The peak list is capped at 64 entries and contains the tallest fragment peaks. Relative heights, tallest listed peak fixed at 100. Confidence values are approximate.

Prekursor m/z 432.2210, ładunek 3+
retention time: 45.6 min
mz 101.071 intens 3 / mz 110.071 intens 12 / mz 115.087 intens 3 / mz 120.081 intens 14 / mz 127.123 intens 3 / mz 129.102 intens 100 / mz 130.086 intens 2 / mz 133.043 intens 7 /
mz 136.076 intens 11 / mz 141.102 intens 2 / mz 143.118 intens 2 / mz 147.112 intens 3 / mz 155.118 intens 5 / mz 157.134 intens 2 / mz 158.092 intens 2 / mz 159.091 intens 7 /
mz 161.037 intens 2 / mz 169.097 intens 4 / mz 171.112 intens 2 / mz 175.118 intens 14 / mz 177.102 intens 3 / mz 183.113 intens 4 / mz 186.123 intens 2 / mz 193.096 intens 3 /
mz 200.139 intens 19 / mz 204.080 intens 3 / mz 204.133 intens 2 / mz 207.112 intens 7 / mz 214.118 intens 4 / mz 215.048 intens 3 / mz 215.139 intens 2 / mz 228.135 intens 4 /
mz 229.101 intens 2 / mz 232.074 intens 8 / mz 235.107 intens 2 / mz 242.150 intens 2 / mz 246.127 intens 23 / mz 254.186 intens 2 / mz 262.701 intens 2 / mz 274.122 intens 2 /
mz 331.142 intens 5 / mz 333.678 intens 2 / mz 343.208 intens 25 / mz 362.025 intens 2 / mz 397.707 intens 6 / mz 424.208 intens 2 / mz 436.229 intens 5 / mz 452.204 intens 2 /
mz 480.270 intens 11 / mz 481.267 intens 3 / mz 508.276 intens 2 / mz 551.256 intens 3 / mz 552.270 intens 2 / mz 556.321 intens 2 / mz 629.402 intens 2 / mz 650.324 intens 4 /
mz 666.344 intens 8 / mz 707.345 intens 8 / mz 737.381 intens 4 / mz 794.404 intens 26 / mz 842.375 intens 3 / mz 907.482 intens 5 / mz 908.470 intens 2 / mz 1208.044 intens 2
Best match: (+57.02)-VAC(+57.02)IGAWHPAR
Conf.: favoured
Neutral mass: 1293.641 Da
Interpreted peaks:
- immonium H, 110.071
- a1, 129.102
- immonium C(cam), 133.043
- int. PA-CO, 141.102
- int. IG-CO, 143.118
- y1-NH3, 158.092
- immonium W, 159.091
- int. PA, 169.097
- int. IG, 171.112
- y1, 175.118
- a2, 200.139
- int. AC(+57.02)-CO, 204.080
- b2, 228.135
- int. AC(+57.02), 232.074
- int. IGA, 242.150
- int. C(+57.02)I-CO, 246.127
- int. C(+57.02)I, 274.122
- int. C(+57.02)IG, 331.142
- y5(2+), 333.678
- y3, 343.208
- y7(2+), 397.707
- int. GAWH, 452.204
- y4, 480.270
- y5, 666.344
- y6, 737.381
- y7, 794.404
- y8, 907.482

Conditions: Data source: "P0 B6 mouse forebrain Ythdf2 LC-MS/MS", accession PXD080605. The sample under study is from Mus musculus. The study identifies proteins that interact with the m6A reader Ythdf2 in newborn (P0) mouse forebrain, and asks how m6A loss changes these interactions. Forebrain lysates from Mettl14 Nestin-Cre conditional knockout and wild-type mice were immunoprecipitated with an anti-Ythdf2 antibody or with control IgG, and the bound proteins were analysed by LC-MS/MS. The sample: strain: C57BL/6; material: forebrain; time: postnatal day 0; genotype: wild type; treatment: Ythdf2 antibody pull-down; extract: co-immunoprecipitation, in-gel digest. Protein cleavage by trypsin. Tandem mass spectra were obtained on Q Exactive Plus by means of HCD fragmentation.